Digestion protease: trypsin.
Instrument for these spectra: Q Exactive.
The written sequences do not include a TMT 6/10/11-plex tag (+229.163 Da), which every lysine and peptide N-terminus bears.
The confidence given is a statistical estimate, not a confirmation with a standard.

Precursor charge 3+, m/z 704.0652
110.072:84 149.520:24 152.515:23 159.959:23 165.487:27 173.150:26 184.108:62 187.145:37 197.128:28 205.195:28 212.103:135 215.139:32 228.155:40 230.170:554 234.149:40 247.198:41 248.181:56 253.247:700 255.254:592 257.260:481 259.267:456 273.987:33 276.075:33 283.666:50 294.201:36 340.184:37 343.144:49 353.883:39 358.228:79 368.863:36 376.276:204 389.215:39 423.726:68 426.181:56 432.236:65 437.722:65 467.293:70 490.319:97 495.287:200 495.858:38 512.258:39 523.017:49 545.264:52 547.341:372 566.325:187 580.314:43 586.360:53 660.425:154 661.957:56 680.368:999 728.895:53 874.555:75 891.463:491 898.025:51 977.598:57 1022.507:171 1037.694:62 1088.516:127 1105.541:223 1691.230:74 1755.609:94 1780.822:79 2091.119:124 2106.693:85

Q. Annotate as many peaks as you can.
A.
* 376.276 = y1 +K
* 490.319 = y2 +N
* 547.341 = y3 +G
* 660.425 = y4 +I
* 874.555 = y6 +TL
* 358.228 = b1 +Q
* 495.287 = b2 +H
* 566.325 = b3 +A
* 283.666 = b3(2+)
* 680.368 = b4 +N
* 389.215 = b5(2+) +P
* 891.463 = b6 +N
* 1022.507 = b7 +M
* 437.722 = b6-17(2+)
* 1105.541 = b8-18
* 467.293 = a2
* 184.108 = int. NP-28
* 187.145 = int. TI-28
* 197.128 = int. TI-18
* 212.103 = int. NP
* 215.139 = int. TI
* 343.144 = int. PNM
* 110.072 = Imm-H
* 230.170 = cleaved tag

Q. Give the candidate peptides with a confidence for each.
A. QHANPNMTITLIGNK 99%